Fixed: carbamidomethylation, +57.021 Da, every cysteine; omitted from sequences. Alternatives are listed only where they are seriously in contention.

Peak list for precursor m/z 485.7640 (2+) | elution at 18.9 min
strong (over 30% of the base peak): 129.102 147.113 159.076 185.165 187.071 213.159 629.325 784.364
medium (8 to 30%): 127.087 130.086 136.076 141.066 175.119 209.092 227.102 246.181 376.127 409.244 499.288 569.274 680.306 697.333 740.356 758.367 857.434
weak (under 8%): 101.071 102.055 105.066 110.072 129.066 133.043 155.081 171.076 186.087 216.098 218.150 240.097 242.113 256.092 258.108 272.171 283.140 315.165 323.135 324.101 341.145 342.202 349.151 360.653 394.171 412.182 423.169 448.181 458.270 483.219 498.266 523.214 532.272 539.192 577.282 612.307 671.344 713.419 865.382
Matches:
1. IVEPGQEAK: 0.99
Modifications: none | Formula: C42H71N11O15 | Calculated mass: 969.5131 Da | Precursor mass error: +0.3 ppm | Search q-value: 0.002 | Observed mass: 969.513 Da | Peptide ends: one end was not made by the enzyme
Fragment assignments: 101.07 -> Imm-Q, 102.06 -> Imm-E, 129.10 -> y1-H2O, 130.09 -> y1-NH3, 147.11 -> y1, 185.17 -> a2, 213.16 -> b2, 218.15 -> y2, 283.14 -> PGQ internal, 315.17 -> y6++, 342.20 -> b3, 412.18 -> EPGQ internal, 483.22 -> PGQEA internal, 532.27 -> y5, 629.33 -> y6, 740.36 -> y7-H2O, 758.37 -> y7, 857.43 -> y8

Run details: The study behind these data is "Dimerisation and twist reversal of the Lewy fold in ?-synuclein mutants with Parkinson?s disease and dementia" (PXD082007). The sample was sourced from Homo sapiens. Recorded for this sample: material: brain; extract: sarkosyl-insoluble fraction; clinical group: Parkinson's disease; method: label-free LC-MS/MS, Q Exactive Plus. Proteolysis: trypsin. The peptide ions were fragmented by HCD.